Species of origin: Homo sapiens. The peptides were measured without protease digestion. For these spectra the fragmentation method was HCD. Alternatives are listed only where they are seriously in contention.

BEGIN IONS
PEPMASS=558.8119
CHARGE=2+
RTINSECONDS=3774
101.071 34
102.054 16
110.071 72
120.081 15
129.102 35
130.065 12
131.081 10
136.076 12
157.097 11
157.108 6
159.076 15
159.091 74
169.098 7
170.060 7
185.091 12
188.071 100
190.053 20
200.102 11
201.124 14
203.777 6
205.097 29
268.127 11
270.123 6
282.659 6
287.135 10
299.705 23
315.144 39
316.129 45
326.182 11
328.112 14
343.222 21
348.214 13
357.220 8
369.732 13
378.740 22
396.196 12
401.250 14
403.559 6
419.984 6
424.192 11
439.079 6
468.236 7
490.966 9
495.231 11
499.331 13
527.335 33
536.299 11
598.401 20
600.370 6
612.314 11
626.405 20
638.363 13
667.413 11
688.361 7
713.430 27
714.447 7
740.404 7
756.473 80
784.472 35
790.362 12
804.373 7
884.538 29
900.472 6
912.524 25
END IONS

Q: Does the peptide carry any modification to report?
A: None.

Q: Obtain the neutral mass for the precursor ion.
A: 1115.609 Da, the result of (m/z minus 1.00728) times 2.

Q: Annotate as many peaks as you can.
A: 101.071 [imm Q]; 102.054 [imm E]; 159.091 [imm W]; 205.097 [y1]; 287.135 [internal-SAQ]; 315.144 [y2-H2O]; 316.129 [y2-NH3]; 348.214 [b6-H2O++]; 357.220 [b6++]; 527.335 [b4]; 598.401 [a5]; 626.405 [b5]; 713.430 [b6]; 756.473 [a7]; 784.472 [b7]; 884.538 [a8]; 912.524 [b8]

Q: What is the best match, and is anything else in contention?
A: RIKEVSAQW (0.99)